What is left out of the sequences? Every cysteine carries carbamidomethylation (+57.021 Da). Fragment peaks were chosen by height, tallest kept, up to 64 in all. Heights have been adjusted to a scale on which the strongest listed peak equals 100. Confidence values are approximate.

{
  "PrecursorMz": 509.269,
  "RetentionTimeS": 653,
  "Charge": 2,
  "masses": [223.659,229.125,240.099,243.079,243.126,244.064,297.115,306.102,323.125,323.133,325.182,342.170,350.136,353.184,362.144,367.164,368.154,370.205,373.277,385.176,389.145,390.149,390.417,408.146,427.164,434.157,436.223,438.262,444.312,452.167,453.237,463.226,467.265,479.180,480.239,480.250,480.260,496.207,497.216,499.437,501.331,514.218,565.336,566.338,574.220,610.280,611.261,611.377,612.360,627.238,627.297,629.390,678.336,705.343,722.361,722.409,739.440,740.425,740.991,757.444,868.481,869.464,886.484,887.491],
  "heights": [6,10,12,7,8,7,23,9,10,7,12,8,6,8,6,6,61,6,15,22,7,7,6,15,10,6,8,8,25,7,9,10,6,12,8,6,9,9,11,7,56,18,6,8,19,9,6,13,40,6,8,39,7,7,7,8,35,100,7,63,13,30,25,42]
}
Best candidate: MEQQGALLK
Estimated confidence: 0.99
Calculated monoisotopic mass: 1016.5325 Da | Cleavages seen: 6 of 8 | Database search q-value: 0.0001 | Observed mass: 1016.523 Da | Specificity: one end was not made by the enzyme | Residues whose order the peaks leave open: L7-K9
Peak labels:
243.079 b2-H2O
370.205 int QGAL
373.277 y3
385.176 int QQGA
389.145 b3
444.312 y4
501.331 y5
574.220 b5
612.360 y6-NH3
627.238 b6-H2O
629.390 y6
740.425 y7-NH3
757.444 y7
868.481 y8-H2O
869.464 y8-NH3
886.484 y8

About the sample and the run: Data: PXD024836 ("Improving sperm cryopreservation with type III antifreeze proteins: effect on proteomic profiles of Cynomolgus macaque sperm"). Sample conditions: organism: Macaca fascicularis; material: sperm. Digestion was done with trypsin. The measurements were made on timsTOF Pro.